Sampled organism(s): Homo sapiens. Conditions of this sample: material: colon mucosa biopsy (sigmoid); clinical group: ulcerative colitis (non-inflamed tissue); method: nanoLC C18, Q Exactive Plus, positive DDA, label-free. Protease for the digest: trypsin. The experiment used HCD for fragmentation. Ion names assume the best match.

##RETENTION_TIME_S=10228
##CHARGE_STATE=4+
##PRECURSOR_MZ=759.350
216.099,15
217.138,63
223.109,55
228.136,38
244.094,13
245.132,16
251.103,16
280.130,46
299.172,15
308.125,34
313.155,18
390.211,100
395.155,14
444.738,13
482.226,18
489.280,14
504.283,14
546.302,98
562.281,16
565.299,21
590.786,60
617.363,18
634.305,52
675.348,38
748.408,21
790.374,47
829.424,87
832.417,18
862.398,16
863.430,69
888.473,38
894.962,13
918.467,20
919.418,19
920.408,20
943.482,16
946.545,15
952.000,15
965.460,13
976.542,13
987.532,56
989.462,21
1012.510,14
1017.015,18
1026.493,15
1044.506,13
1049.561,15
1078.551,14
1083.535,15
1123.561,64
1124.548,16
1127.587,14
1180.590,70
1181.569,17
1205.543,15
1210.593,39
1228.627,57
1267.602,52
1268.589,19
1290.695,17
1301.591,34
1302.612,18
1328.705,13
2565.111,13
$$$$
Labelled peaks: y3 (390.211), y5 (546.302), y7 (790.374), y6 (675.348), y8 (919.418), y4 (489.280)
ID: [Acetyl]-VLDNYLTSPLPEEVDETSAEDEGVSQR, probability 0.60